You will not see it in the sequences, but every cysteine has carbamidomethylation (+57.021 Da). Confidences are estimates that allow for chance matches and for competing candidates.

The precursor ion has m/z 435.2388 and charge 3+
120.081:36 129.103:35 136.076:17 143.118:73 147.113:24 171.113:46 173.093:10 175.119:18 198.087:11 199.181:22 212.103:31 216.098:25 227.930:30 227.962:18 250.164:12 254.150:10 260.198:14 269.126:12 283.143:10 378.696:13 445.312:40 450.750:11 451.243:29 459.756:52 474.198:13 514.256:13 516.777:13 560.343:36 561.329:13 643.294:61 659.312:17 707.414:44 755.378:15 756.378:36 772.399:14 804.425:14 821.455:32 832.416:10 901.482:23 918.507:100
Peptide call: VATNPNFDGKLK
Certainty: high, 99%
Alternatives: none
Calculated monoisotopic mass: 1302.6932 Da
Error: +1.0 ppm
Matched intensity: 69%
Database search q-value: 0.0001
Order not fixed by the main ion series: V1-A2, G9-K10
Peak labels:
120.081 36 imm. F
129.103 35 y(1)-H2O
136.076 17 none
143.118 73 a(2)
147.113 24 y(1)
171.113 46 b(2)
173.093 10 internal AT
175.119 18 none
198.087 11 internal TN-H2O
199.181 22 none
212.103 31 internal NP
216.098 25 internal TN
227.930 30 none
227.962 18 none
250.164 12 none
254.150 10 b(3)-H2O
260.198 14 y(2)
269.126 12 none
283.143 10 none
378.696 13 none
445.312 40 y(4)
450.750 11 y(8)-H2O²⁺
451.243 29 y(8)-NH3²⁺
459.756 52 y(8)²⁺
474.198 13 internal PNFD
514.256 13 none
516.777 13 y(9)²⁺
560.343 36 y(5)
561.329 13 none
643.294 61 none
659.312 17 none
707.414 44 y(6)
755.378 15 none
756.378 36 none
772.399 14 none
804.425 14 y(7)-NH3
821.455 32 y(7)
832.416 10 none
901.482 23 y(8)-NH3
918.507 100 y(8)

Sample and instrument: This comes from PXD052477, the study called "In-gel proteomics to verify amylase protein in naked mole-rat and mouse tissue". Species in the dataset: Mus musculus and Heterocephalus glaber. The peptides come from proteins digested with trypsin. The peptide ions were fragmented by HCD; the mass spectrometer was Orbitrap Exploris 480.